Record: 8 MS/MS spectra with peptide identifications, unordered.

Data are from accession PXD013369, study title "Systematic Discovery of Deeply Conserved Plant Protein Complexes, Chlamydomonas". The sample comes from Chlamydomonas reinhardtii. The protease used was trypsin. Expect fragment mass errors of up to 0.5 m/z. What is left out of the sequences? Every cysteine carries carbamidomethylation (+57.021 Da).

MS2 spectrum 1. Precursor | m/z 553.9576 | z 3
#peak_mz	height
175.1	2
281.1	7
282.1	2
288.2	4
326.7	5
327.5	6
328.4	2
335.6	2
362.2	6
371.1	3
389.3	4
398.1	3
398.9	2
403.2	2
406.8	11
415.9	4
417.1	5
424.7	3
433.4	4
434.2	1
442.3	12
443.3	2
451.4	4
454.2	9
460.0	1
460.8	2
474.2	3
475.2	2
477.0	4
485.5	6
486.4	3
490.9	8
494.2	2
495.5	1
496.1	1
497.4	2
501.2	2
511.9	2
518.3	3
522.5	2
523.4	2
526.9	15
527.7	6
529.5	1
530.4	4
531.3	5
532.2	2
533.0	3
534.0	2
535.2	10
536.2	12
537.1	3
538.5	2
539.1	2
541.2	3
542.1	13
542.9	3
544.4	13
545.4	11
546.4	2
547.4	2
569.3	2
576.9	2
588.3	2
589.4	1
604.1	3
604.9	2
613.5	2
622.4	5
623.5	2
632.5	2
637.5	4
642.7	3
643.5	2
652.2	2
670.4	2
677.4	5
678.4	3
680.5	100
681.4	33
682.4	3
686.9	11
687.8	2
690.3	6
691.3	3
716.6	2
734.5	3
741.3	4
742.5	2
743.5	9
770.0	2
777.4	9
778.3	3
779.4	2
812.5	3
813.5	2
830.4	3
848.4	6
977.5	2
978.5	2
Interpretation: RLNNATAAASCLELR (prob. 99%)
Mods: only the fixed ones | Chemical formula: C67H118N24O23S | Monoisotopic mass: 1658.8522 Da | Bond coverage: 9 of 14
Peak identities:
  288.2 y2+
  406.8 b8++
  417.1 y3+
  424.7 y7++
  442.3 b9++
  530.4 y4+
  569.3 b5+
  622.4 b12++
  670.4 b6+
  686.9 b13++ or y13-H2O++
  690.3 y5+
  691.3 y5+ 13C
  741.3 b7+
  742.5 b7+ 13C
  743.5 b14++ or y14-H2O++
  777.4 y6+
  778.3 y6+ 13C
  812.5 b8+
  813.5 b8+ 13C
  848.4 y7+

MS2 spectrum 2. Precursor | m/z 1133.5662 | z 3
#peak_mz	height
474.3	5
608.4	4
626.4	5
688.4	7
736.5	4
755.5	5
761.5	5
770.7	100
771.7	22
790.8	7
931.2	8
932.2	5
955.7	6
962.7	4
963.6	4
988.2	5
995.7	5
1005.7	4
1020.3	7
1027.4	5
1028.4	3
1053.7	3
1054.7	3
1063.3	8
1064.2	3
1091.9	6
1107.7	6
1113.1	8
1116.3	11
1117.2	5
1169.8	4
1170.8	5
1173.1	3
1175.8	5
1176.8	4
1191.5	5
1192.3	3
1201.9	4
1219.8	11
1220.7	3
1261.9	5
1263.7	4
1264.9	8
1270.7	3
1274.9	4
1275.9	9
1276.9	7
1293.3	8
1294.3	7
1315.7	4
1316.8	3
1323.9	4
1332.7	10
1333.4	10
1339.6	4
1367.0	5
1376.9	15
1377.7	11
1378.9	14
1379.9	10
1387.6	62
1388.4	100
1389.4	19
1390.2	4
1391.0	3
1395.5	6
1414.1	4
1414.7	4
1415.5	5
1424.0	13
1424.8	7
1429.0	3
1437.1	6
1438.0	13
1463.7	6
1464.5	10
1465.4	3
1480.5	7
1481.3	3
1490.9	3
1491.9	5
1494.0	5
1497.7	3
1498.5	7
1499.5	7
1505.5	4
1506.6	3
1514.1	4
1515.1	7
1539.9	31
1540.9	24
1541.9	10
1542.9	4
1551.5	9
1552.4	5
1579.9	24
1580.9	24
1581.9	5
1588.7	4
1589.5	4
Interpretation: GAGIDLVPHQFQYHDTETDVNVLLYVTPEK (prob. 99%)
Mods: none | Chemical formula: C154H232N38O49 | Monoisotopic mass: 3397.6830 Da | Bond coverage: 8 of 29
Peak identities:
  474.3 y4+
  608.4 b7-H2O+
  626.4 b7+
  736.5 y6+
  1063.3 b19++
  1175.8 y10+
  1176.8 y10+ 13C
  1263.7 b12+
  1275.9 b23++
  1332.7 b24++
  1387.6 y23++
  1490.9 y13+

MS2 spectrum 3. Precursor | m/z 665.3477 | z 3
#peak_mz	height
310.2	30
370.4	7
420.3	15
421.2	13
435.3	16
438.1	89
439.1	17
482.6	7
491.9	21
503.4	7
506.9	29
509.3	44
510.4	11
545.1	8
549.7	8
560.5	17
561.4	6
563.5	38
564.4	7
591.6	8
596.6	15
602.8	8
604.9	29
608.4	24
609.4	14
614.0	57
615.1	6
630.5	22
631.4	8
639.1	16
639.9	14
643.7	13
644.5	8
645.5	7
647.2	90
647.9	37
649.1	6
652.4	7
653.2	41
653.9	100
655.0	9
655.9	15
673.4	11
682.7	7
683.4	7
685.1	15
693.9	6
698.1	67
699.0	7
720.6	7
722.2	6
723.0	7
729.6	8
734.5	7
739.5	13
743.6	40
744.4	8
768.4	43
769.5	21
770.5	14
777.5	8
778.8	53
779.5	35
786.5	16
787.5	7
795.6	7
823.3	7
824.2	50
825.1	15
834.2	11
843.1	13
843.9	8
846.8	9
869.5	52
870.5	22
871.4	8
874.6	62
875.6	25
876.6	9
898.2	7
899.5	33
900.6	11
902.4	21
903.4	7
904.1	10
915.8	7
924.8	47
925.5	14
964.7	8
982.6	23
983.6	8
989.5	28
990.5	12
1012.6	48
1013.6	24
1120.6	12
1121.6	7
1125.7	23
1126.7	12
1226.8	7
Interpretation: LGSENGIDLLLTCVAQYK (prob. 99%)
Mods: only the fixed ones | Chemical formula: C87H144N22O29S | Monoisotopic mass: 1993.0190 Da | Bond coverage: 10 of 17
Peak identities:
  310.2 y2+
  420.3 y3-H2O+
  435.3 y7++
  491.9 y8++
  506.9 b10++
  509.3 y4+
  510.4 y4+ 13C
  563.5 b11++
  604.9 y10++ or b12-H2O++
  608.4 y5+
  614.0 b12++
  685.1 b13-H2O++
  693.9 b13++
  734.5 b14-H2O++
  743.6 b14++
  768.4 y6+
  769.5 y6+ 13C
  778.8 b15++
  786.5 b8+
  787.5 b8+ 13C
  795.6 y14-H2O++
  843.1 b16++
  869.5 y7+
  870.5 y7+ 13C
  899.5 b9+
  900.6 b9+ 13C
  924.8 b17++
  982.6 y8+
  983.6 y8+ 13C
  1012.6 b10+
  1013.6 b10+ 13C
  1125.7 b11+
  1126.7 b11+ 13C
  1226.8 b12+

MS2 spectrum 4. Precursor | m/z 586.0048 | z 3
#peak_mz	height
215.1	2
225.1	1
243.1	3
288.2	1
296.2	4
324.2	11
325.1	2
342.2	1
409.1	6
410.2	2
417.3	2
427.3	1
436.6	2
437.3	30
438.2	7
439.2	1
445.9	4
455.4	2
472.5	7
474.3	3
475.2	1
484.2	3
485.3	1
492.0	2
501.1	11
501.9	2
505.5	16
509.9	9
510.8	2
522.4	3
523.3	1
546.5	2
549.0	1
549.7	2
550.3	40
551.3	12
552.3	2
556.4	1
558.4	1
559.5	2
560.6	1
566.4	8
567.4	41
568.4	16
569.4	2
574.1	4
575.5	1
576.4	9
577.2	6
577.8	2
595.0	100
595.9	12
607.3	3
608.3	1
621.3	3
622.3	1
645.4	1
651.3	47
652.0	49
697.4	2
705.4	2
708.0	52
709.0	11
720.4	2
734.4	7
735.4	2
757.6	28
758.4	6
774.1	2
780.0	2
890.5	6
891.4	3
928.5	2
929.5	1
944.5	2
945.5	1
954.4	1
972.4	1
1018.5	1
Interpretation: ELVLLGLQGVLHSSYK (prob. 99%)
Mods: none | Chemical formula: C81H134N20O23 | Monoisotopic mass: 1754.9931 Da | Bond coverage: 10 of 15
Peak identities:
  243.1 b2+
  324.2 b3-H2O+
  437.3 b4-H2O+ or y8-NH3++
  445.9 y8++
  455.4 b4+
  484.2 y4+
  501.1 y9-H2O++ or y9-NH3++
  505.5 y14+++
  509.9 y9++
  550.3 b5-H2O+
  551.3 b5-H2O+ 13C
  566.4 y10++
  595.0 y11++
  607.3 b6-H2O+
  608.3 b6-H2O+ 13C
  621.3 y5+
  622.3 y5+ 13C
  651.3 y12++
  708.0 y13++
  734.4 y6+
  735.4 y6+ 13C
  757.6 y14++
  890.5 y8+
  891.4 y8+ 13C

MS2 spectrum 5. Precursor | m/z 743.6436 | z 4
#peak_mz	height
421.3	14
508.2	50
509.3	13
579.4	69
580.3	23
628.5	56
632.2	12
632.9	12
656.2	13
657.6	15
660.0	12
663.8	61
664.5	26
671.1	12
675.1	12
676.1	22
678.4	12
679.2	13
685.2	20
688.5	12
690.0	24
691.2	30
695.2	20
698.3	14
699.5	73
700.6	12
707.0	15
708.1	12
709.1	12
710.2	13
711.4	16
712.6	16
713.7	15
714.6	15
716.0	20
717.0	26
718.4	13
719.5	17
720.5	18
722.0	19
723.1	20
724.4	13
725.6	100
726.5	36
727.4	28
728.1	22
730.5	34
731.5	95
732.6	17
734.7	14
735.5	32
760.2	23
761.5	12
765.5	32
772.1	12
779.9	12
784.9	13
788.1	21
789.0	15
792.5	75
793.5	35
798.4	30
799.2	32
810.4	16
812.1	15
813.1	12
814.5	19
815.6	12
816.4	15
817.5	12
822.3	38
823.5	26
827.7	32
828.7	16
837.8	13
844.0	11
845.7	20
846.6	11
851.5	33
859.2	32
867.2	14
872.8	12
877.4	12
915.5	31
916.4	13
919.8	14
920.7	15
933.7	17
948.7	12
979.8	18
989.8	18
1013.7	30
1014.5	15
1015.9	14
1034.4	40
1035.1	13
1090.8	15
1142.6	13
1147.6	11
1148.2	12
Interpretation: VVGVDSSEAAVQLAAANAELNGLGGVASFVR (prob. 99%)
Mods: none | Chemical formula: C128H211N37O44 | Monoisotopic mass: 2970.5411 Da | Bond coverage: 14 of 30
Peak identities:
  421.3 y3+
  508.2 y4+
  509.3 y4+ 13C
  579.4 y5+
  580.3 y5+ 13C
  678.4 y6+
  699.5 b15++
  718.4 y7-NH3+
  735.5 y7+
  788.1 y16++
  792.5 y8+
  793.5 y8+ 13C
  827.7 b18++
  859.2 y18++
  915.5 b10+
  916.4 b10+ 13C
  948.7 b20++
  979.8 y20++
  1034.4 b22++
  1090.8 b23++
  1142.6 b12+
  1147.6 b25++

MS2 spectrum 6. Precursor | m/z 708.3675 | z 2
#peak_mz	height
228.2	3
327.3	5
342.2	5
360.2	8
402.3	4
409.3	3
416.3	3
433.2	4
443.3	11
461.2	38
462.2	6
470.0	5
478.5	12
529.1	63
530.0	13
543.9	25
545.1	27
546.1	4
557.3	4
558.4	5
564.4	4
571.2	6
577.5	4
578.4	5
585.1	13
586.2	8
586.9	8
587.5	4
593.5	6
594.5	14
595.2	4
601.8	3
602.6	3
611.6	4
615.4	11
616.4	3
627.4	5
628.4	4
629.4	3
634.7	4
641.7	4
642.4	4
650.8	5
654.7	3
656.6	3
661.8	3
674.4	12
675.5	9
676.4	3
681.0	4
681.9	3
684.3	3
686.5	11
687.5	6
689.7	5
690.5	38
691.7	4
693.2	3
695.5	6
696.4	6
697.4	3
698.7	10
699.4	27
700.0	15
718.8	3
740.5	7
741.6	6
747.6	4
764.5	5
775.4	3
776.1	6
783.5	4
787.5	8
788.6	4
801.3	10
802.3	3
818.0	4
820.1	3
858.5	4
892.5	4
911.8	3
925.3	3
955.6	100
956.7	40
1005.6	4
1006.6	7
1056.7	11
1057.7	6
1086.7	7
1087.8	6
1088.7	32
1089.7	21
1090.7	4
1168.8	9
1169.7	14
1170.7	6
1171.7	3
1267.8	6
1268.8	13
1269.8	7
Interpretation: DPFTPATAGGVAVGR (prob. 99%)
Mods: none | Chemical formula: C62H98N18O20 | Monoisotopic mass: 1414.7205 Da | Bond coverage: 7 of 14
Peak identities:
  342.2 b3-H2O+
  360.2 b3+
  402.3 y4+
  433.2 a4+
  443.3 b4-H2O+
  461.2 b4+
  462.2 b4+ 13C
  478.5 y11++
  529.1 y12++
  558.4 y6+
  615.4 y7+
  616.4 y7+ 13C
  629.4 b6+
  686.5 y8+
  687.5 y8+ 13C
  699.4 precursor-H2O++
  783.5 b8-H2O+
  787.5 y9+
  788.6 y9+ 13C
  801.3 b8+
  802.3 b8+ 13C
  955.6 y11+
  956.7 y11+ 13C
  1056.7 y12+

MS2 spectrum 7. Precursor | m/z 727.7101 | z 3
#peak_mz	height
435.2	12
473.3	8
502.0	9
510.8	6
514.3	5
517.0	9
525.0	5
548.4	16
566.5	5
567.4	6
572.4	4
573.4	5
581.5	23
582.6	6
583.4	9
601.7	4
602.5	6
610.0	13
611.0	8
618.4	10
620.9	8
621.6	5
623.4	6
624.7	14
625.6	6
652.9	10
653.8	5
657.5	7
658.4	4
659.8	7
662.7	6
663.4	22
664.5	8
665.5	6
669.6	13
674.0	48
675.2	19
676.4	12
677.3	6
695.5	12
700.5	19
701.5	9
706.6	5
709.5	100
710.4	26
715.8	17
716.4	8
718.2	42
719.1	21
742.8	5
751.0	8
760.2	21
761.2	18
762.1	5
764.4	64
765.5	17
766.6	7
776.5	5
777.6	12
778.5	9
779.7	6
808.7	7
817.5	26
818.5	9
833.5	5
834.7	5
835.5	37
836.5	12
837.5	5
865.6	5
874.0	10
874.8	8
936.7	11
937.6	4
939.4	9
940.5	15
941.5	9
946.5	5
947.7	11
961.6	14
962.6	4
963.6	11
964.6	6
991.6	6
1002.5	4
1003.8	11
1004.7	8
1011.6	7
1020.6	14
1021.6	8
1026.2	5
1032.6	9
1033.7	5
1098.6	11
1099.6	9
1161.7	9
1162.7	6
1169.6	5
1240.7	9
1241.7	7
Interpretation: IMLHQPLGAAEGQATDIM[Oxidation]IR (prob. 99%)
Mods: oxidation on M18 | Chemical formula: C93H157N27O29S2 | Monoisotopic mass: 2180.1082 Da | Bond coverage: 12 of 19
Peak identities:
  435.2 y3+
  510.8 y9++
  517.0 b10++
  548.4 y4+
  581.5 b11++
  610.0 b12++
  623.4 b5+
  663.4 y5+
  664.5 y5+ 13C
  674.0 b13++
  700.5 b14-H2O++
  709.5 b14++
  760.2 b15++
  764.4 y6+
  765.5 y6+ 13C
  817.5 b16++ or y7-H2O+
  833.5 b7+
  835.5 y7+
  836.5 y7+ 13C
  874.0 b17++
  946.5 y8-NH3+
  947.7 b18++
  961.6 b9+
  962.6 b9+ 13C
  963.6 y8+
  964.6 y8+ 13C
  1020.6 y9+
  1021.6 y9+ 13C
  1032.6 b10+
  1033.7 b10+ 13C
  1161.7 b11+
  1162.7 b11+ 13C

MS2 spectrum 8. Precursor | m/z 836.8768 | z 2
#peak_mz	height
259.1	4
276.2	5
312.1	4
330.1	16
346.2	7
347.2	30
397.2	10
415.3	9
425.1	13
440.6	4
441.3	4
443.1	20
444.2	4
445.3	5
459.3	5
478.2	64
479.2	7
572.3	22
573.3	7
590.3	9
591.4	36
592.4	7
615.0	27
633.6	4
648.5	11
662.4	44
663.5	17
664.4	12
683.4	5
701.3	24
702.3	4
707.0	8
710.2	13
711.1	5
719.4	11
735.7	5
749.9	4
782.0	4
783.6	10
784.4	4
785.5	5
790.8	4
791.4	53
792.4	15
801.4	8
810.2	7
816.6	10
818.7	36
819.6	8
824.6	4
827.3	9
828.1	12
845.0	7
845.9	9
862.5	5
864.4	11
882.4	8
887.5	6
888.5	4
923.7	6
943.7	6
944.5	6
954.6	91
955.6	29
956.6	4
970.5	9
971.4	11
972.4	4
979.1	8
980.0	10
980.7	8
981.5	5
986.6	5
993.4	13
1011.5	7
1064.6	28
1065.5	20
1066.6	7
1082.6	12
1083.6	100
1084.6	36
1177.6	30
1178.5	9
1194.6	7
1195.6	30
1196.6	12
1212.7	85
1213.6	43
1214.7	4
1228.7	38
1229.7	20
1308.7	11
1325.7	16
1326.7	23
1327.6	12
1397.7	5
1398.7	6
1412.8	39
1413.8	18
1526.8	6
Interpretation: EMSLEEYEALMAEK (prob. 99%)
Mods: none | Chemical formula: C71H113N15O27S2 | Monoisotopic mass: 1671.7372 Da | Bond coverage: 11 of 13
Peak identities:
  276.2 y2+
  347.2 y3+
  478.2 y4+
  479.2 y4+ 13C
  572.3 b5-H2O+
  590.3 b5+
  591.4 y5+
  592.4 y5+ 13C
  662.4 y6+
  663.5 y6+ 13C
  701.3 b6-H2O+
  702.3 b6-H2O+ 13C
  707.0 y12++
  719.4 b6+
  791.4 y7+
  792.4 y7+ 13C
  828.1 precursor-H2O++
  864.4 b7-H2O+
  882.4 b7+
  954.6 y8+
  955.6 y8+ 13C
  993.4 b8-H2O+
  1011.5 b8+
  1064.6 b9-H2O+
  1065.5 b9-H2O+ 13C
  1082.6 b9+
  1083.6 y9+
  1084.6 y9+ 13C
  1177.6 b10-H2O+
  1178.5 b10-H2O+ 13C
  1194.6 y10-H2O+
  1195.6 b10+
  1196.6 b10+ 13C
  1212.7 y10+
  1213.6 y10+ 13C
  1308.7 y11-NH3+ or b11-H2O+
  1325.7 y11+
  1326.7 b11+
  1327.6 b11+ 13C
  1397.7 b12+
  1412.8 y12+
  1413.8 y12+ 13C